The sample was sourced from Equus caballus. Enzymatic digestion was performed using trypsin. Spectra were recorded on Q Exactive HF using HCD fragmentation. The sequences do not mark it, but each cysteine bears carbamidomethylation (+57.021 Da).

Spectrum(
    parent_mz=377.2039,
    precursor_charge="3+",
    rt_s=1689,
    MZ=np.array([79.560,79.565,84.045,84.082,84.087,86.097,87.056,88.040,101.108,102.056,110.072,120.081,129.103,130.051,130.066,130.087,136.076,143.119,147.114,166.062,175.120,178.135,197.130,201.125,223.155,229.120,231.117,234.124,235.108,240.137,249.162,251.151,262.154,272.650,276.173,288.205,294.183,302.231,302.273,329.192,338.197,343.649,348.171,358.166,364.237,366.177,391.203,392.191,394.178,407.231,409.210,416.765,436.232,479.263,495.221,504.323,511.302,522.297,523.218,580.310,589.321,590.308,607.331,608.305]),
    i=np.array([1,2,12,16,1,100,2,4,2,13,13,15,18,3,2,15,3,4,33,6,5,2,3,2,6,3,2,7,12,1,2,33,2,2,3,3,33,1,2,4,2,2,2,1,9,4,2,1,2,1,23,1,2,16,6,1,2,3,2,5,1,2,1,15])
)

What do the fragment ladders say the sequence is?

Neutral mass 1128.590 Da (precursor m/z 377.2039, 3+).

The y ladder begins at 19.018 (water plus a proton) and is read from the C-terminus:
y1 147.114: +128.096 = K
y2 294.183: +147.069 = F
y3 409.210: +115.027 = D
y4 522.297: +113.087 = L/I
Going from the last y ion to the whole peptide (MH+): 607.30 = unidentified residues

b series read N-terminus first; origin at a proton (1.007):
b2 251.151: +250.144 = a gap (could be H + L/I, in either order)
b3 364.237: +113.086 = L/I
b4 479.263: +115.026 = D
b5 608.305: +129.042 = E

What the steps support is [250.144 Da]LDELDFK; they leave the rest open. L = Leu or Ile.

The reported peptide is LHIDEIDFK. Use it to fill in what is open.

250.144: LH, 250.143 by calculation
The peptide's calculated mass is 1128.582 Da.

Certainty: 99%
Assignments:
86.097,immonium L/I
294.183,y2
147.114,y1
251.151,b2
409.210,y3
129.103,y1-H2O
84.082,immonium K-NH3
479.263,b4
120.081,immonium F
130.087,y1-NH3
608.305,b5
102.056,immonium E
110.072,immonium H
84.045,immonium E-H2O
364.237,b3
223.155,a2
495.221,int(HIDE)
580.310,a5
366.177,int(HID)
88.040,immonium D
276.173,y2-H2O
522.297,y4
229.120,int(ID)
391.203,y3-H2O
101.108,immonium K
201.125,int(ID-CO)
240.137,b4^2